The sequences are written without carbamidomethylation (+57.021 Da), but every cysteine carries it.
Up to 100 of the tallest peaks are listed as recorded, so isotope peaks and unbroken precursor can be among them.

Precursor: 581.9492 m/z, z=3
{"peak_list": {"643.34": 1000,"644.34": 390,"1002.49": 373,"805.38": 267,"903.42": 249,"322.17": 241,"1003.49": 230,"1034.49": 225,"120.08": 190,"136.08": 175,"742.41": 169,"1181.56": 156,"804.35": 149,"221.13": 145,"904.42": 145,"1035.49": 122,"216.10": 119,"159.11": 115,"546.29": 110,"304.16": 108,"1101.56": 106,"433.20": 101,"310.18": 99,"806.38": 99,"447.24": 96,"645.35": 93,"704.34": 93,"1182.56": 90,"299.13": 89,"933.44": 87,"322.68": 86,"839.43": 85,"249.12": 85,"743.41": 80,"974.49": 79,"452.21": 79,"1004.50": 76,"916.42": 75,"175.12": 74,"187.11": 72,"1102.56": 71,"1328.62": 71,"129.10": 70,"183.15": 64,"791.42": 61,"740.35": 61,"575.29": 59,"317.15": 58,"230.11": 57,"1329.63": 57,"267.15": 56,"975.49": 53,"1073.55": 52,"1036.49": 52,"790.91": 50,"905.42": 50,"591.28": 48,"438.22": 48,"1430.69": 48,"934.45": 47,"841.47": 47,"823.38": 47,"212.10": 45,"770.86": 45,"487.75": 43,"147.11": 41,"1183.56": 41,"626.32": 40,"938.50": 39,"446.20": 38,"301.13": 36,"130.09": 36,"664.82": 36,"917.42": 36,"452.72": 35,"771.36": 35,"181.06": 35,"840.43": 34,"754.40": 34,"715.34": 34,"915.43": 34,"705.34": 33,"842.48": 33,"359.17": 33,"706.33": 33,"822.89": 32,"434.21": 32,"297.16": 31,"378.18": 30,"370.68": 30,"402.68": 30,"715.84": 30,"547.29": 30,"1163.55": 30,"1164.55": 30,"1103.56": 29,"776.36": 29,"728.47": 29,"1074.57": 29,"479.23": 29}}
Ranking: {"VSQTFFTQTEQHYK": "firm, 99%"}
Elemental formula: C79H114N20O25 | Theoretical neutral mass: 1742.8264 Da | Precursor mass error: -0.4 ppm | Bond coverage: 13 of 13 | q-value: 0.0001 | Source protein: Isoleucine--tRNA ligase (ileS, P56456) | Taxon: Helicobacter pylori | Order not shown by the fragments: none
Assigned peaks:
* 120.08 = immonium F
* 129.10 = y1-H2O
* 130.09 = y1-NH3
* 136.08 = immonium Y
* 147.11 = y1
* 159.11 = a2
* 187.11 = b2
* 297.16 = b3-H2O
* 299.13 = internal-SQT-H2O
* 310.18 = y2
* 317.15 = internal-SQT
* 447.24 = y3
* 575.29 = y4
* 591.28 = y9++
* 664.82 = y10++
* 704.34 = y5
* 705.34 = y5 isotope
* 706.33 = y11-H2O++
* 715.34 = y11++
* 715.84 = y11++ isotope
* 770.86 = y12-NH3++
* 771.36 = y12-NH3++ isotope
* 805.38 = y6
* 806.38 = y6 isotope
* 822.89 = y13++
* 823.38 = y13++ isotope
* 915.43 = y7-H2O
* 916.42 = y7-NH3
* 917.42 = y7-NH3 isotope
* 933.44 = y7
* 934.45 = y7 isotope
* 1034.49 = y8
* 1035.49 = y8 isotope
* 1036.49 = y8 2nd isotope
* 1163.55 = y9-H2O
* 1164.55 = y9-H2O isotope
* 1181.56 = y9
* 1182.56 = y9 isotope
* 1183.56 = y9 2nd isotope
* 1328.62 = y10
* 1329.63 = y10 isotope
Probable second peptide in the scan: YPEREEVVVPIEER, charge 3, m/z 581.97; its peaks: y1 175.12, y2 304.16, y3 433.20, y4 546.29, y5 643.34, y6 742.41, b6 804.35, y7 841.47, b7 903.42, b8 1002.49, b9 1101.56

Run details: Sample details: organism: Helicobacter pylori. Digestion enzyme: trypsin.